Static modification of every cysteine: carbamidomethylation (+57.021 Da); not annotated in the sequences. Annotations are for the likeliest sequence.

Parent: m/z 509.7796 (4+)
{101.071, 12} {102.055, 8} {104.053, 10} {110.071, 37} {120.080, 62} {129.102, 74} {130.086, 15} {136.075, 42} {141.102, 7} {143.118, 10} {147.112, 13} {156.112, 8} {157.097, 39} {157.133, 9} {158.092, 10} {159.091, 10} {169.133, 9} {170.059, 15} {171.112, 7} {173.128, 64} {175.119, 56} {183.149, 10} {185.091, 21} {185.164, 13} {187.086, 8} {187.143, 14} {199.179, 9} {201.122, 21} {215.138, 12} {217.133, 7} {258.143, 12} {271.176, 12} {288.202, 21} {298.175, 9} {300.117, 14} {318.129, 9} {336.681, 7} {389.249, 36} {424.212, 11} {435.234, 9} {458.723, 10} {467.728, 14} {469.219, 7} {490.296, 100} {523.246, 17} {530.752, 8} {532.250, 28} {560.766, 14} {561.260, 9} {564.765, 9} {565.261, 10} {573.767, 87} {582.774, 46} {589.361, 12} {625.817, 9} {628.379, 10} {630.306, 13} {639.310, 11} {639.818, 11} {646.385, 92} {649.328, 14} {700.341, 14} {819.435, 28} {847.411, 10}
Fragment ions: {"175.12": "y1 +R", "288.20": "y2 +I", "389.25": "y3 +T", "490.30": "y4 +T", "589.36": "y5 +V", "646.39": "y6 +G", "185.09": "b2 +SP", "298.18": "b3 +I", "435.23": "b4 +H", "847.41": "b7 +QHF", "424.21": "b7^2", "467.73": "b8^2 +S", "532.25": "b9^2 +E", "582.77": "b10^2 +T", "639.31": "b11^2 +L", "158.09": "y1-17", "271.18": "y2-17", "628.38": "y6-18", "458.72": "b8-18^2", "523.25": "b9-18^2", "573.77": "b10-18^2", "630.31": "b11-18^2", "157.10": "a2", "143.12": "IG-28 internal", "171.11": "IG internal", "173.13": "VT-28 internal", "187.14": "TL-28 internal", "201.12": "VT internal", "215.14": "TL internal", "258.14": "GVT internal", "300.12": "SET-18 internal", "318.13": "SET internal", "101.07": "imm Q", "102.06": "imm E", "110.07": "imm H", "120.08": "imm F"}
Peptide call: SPIHQHFSETLIGVTTIR
Confidence: 0.99
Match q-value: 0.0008; Protein: ATP-dependent bile acid permease (DASC09_017370, A0AAV5QIJ5)

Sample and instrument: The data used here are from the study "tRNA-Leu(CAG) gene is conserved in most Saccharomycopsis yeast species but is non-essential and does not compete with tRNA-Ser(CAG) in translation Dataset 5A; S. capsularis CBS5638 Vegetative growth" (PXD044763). The sample derives from Saccharomycopsis capsularis. Conditions of this sample: strain: CBS5638; material: cells; time: 3 days (vegetative growth); medium: YPD agar. Cleaved with trypsin. The instrument in this experiment was Q Exactive; ions were fragmented by HCD.